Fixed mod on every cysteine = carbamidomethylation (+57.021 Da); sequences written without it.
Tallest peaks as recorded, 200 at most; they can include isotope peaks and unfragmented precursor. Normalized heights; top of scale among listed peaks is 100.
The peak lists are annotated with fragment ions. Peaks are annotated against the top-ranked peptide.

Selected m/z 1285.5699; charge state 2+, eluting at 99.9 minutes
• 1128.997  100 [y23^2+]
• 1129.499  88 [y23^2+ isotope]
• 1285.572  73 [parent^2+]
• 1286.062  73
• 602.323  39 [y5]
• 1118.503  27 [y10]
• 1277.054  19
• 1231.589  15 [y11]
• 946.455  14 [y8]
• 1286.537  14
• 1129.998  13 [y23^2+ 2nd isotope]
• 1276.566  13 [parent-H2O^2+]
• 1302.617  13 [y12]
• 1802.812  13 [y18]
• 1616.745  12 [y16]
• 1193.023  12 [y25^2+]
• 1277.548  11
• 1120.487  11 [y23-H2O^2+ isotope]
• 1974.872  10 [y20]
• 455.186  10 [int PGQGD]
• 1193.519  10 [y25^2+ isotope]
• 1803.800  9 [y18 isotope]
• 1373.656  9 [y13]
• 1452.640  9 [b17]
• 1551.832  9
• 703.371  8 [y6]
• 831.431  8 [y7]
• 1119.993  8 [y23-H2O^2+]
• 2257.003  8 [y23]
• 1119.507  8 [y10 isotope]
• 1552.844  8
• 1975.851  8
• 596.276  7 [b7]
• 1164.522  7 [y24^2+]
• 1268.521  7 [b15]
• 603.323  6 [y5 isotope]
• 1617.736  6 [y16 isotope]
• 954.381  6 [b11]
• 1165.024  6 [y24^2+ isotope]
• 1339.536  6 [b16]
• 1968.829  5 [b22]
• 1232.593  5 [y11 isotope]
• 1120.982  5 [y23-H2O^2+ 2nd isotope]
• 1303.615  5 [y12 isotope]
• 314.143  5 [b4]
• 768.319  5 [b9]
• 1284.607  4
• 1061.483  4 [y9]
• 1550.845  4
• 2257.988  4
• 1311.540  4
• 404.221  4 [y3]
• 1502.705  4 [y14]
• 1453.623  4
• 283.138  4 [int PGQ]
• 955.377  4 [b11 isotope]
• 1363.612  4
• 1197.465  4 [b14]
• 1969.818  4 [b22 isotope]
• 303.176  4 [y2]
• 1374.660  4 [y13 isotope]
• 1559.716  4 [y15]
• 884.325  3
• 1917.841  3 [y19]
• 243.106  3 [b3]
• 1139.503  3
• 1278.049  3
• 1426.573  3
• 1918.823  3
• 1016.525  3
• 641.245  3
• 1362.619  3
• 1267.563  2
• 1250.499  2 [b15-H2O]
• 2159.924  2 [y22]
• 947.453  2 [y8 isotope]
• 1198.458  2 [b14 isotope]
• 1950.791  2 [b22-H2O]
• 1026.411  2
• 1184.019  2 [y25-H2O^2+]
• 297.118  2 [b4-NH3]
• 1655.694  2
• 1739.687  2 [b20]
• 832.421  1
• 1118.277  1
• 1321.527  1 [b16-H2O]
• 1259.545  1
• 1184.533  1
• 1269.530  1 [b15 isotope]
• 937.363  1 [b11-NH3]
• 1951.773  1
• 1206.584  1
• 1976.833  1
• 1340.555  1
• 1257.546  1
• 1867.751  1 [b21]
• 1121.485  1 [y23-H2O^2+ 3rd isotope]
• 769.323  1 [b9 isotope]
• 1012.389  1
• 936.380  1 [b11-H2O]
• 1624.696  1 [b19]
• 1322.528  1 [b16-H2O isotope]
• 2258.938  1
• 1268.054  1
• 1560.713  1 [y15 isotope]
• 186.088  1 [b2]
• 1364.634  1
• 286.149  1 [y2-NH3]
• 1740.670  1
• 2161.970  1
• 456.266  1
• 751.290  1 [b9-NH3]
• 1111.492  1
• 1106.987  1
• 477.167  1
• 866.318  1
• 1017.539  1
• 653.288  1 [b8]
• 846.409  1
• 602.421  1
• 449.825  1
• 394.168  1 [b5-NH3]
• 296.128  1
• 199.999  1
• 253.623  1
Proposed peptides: {"GQGAPGQGDGEGGEAALGDDQTPTTQR": "almost certain, 99%"}
Elemental formula: C101H160N34O45 | Calculated monoisotopic mass: 2569.1277 Da | Error: -0.9 ppm | Explained intensity: 76% | Cleavages seen: 21 of 26 | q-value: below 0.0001 | Measured neutral mass: 2569.125 Da | Residues the ladder does not order: G1-Q2, G6-Q7, G10-E11, P23-T24, Q26-R27

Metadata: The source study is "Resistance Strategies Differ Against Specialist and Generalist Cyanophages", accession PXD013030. Sample conditions: organism: Synechococcus; treatment: cyanophage infection. Enzyme: trypsin. Spectra were recorded on Q Exactive using HCD fragmentation.